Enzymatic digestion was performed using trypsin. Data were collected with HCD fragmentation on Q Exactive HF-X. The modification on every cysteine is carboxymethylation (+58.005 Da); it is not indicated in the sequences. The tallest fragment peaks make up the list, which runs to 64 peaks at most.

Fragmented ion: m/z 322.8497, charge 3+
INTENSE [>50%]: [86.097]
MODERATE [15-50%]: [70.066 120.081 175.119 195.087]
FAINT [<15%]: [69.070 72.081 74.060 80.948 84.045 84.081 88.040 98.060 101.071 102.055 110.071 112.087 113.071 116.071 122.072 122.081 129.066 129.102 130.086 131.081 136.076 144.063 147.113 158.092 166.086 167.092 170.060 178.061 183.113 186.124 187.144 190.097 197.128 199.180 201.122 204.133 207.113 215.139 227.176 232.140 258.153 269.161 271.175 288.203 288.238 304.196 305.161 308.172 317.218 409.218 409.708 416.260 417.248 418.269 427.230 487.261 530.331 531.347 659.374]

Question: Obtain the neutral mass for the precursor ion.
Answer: A neutral mass of 965.527 Da follows from (m/z − 1.00728) × 3.

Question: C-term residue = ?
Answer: Arginine (R)

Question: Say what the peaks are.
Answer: immonium E-H2O = 84.045 | immonium L/I = 86.097 | immonium E = 102.055 | immonium H = 110.071 | immonium R-NH3 = 112.087 | y1-NH3 = 158.092 | int. GH-CO = 167.092 | y1 = 175.119 | int. GH = 195.087 | y2-NH3 = 271.175 | y2 = 288.203 | b3 = 308.172 | y3 = 417.248 | y7^2 = 427.230 | y4 = 530.331 | y5 = 659.374

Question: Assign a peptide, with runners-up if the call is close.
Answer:
  LGHELELR (0.99)

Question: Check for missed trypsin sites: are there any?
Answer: Zero.